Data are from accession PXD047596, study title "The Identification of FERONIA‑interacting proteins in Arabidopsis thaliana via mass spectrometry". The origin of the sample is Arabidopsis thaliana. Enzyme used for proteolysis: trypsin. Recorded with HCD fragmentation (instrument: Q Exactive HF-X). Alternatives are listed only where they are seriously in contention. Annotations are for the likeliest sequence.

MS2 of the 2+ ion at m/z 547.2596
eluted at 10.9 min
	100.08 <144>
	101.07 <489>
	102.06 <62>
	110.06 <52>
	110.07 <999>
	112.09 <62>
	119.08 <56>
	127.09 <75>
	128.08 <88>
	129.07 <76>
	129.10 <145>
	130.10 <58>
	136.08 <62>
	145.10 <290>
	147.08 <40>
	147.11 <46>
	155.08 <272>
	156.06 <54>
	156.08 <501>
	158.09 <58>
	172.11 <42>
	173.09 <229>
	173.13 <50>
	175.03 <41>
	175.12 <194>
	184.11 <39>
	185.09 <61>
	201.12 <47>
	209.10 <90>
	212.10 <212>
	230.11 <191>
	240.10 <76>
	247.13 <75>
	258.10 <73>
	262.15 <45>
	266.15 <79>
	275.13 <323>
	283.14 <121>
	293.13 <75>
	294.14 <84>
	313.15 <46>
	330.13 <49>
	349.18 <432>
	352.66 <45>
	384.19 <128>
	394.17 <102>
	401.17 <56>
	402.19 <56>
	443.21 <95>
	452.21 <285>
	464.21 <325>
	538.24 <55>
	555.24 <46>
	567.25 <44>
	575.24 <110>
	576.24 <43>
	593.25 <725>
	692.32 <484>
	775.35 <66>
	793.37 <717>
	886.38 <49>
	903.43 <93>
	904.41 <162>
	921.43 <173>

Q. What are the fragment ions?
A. imm Q 101.07, imm E 102.06, imm R-NH3 112.09, a2 145.10, b2-H2O 155.08, y1-NH3 158.09, b2 173.09, internal-TV-CO 173.13, y1 175.12, internal-TV 201.12, internal-TQ-H2O 212.10, internal-TQ 230.11, y2 262.15, b3-H2O 283.14, y3 349.18, b4-H2O 384.19, b4 402.19, y8-H2O++ 452.21, y4 464.21, y5-H2O 575.24, y5 593.25, y6 692.32, y7-H2O 775.35, y7 793.37, y8-H2O 903.43, y8-NH3 904.41, y8 921.43

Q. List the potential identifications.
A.
- ATQTVEDSSR: 99%

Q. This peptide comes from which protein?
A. Photosystem II reaction center protein H (psbH, P56780), residues 2 to 11.

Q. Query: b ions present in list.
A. b2 and b4.

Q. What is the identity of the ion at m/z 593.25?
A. Assignment for m/z 593.25: y5, i.e. the last 5 residues (EDSSR), charge 1+.